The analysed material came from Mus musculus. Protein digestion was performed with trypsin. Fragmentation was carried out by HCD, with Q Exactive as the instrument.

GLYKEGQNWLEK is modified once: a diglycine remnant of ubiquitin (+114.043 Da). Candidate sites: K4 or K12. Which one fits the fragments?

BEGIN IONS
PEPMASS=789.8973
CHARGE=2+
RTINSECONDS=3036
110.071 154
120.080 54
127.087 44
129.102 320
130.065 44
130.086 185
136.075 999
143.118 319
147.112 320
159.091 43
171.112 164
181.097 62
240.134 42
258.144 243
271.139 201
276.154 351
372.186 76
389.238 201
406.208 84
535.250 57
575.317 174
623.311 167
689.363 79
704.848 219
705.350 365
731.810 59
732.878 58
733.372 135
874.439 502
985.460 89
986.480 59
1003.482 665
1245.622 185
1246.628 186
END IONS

K4 bears the modification, and the peptide is GLYK(gg)EGQNWLEK. ion(s): b5 at 705.350, y7 at 874.439 and y8 at 1003.482 | fits: K4 | does not fit: K12.

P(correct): 99%
Fragment annotation: 129.102: y1-18 | 130.086: y1-17 | 136.075: Y immonium | 143.118: a2 | 147.112: y1 | 159.091: W immonium | 171.112: b2 | 258.144: y2-18 | 276.154: y2 | 372.186: K(gg)E internal | 389.238: y3 | 406.208: YK(gg) internal | 535.250: YK(gg)E internal | 575.317: y4 | 623.311: y9^2 | 689.363: y5 | 704.848: y10^2 | 705.350: b5 | 874.439: y7 | 1003.482: y8 | 1245.622: y9 | 1246.628: y9 13C